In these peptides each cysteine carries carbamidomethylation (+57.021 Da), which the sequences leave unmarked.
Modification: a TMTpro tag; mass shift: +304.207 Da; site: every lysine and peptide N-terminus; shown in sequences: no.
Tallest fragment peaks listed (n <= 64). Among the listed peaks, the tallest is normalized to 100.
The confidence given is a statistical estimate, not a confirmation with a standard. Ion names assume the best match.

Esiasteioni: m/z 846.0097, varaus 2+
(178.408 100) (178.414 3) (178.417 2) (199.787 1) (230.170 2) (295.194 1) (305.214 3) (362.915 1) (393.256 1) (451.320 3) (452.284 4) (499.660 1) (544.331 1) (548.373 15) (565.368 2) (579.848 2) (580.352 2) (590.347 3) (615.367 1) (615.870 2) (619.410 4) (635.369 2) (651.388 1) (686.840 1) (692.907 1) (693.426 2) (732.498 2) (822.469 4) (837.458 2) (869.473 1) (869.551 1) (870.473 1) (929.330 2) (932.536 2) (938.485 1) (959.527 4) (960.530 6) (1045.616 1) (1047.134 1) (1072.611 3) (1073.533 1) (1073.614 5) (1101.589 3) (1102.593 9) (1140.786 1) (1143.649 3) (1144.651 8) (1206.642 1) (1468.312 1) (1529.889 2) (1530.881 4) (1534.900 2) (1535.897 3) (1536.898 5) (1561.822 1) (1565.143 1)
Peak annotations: y_1 = 451.320, y_2 = 548.373, y_3 = 619.410, y_4 = 732.498, y_5 = 869.551, b_1 = 452.284, b_2 = 565.368, b_3 = 693.426, b_4 = 822.469, b_5 = 959.527, b_6 = 1072.611, b_7 = 1143.649, tag ion = 305.214
Ranked matches: {"FLQEHLAPK": "99%"}
Mods: only the fixed ones
Molecular formula: C67[13C]14H129N15[15N]4O19
Bond coverage: 8 of 8
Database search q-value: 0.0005
Protein match: Isovaleryl-CoA dehydrogenase, mitochondrial (IVD, P26440)
Location: 59-67
Protein's organism: Homo sapiens
Measured neutral mass: 1690.005 Da
Order not shown by the fragments: none

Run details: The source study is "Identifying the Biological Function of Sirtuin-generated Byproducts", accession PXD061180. Sample organism: Homo sapiens. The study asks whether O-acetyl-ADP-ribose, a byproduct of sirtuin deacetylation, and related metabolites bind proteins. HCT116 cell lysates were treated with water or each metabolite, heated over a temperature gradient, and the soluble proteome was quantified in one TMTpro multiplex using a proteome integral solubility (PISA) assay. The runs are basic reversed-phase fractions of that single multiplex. The sample: strain: HCT116; material: cell lysate; extract: soluble fraction after 48-58 °C heat gradient; multiplexed treatments: water control, O-acetyl-ADP-ribose, ADP-ribose, nicotinamide, NAD, AMP (1 mM each). The digesting enzyme was trypsin. The spectra come from Orbitrap Fusion Lumos, and fragmentation was by HCD.